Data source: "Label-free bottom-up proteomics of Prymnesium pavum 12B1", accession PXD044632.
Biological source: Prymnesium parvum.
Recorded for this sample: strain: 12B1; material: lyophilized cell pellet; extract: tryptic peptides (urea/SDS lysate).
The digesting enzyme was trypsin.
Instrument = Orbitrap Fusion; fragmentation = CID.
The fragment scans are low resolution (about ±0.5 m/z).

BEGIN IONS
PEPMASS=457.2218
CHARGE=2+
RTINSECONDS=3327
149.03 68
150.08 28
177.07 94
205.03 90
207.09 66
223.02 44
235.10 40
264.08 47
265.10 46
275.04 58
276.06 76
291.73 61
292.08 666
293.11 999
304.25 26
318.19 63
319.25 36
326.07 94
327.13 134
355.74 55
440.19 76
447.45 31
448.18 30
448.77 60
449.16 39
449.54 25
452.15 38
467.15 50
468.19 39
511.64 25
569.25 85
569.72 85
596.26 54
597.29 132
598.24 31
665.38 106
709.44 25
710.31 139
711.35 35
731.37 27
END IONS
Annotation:
m/z 304.25: y_2
m/z 467.15: y_3
m/z 596.26: y_4
m/z 709.44: y_5
m/z 205.03: b_2
m/z 318.19: b_3
m/z 449.16: y_3-H2O
m/z 177.07: a_2
Assignment: GFIEYER, 0.90
Mods: none | Theoretical neutral mass: 912.4341 Da | Error: -5.6 ppm | Taxon: Prymnesium parvum | Observed mass: 912.429 Da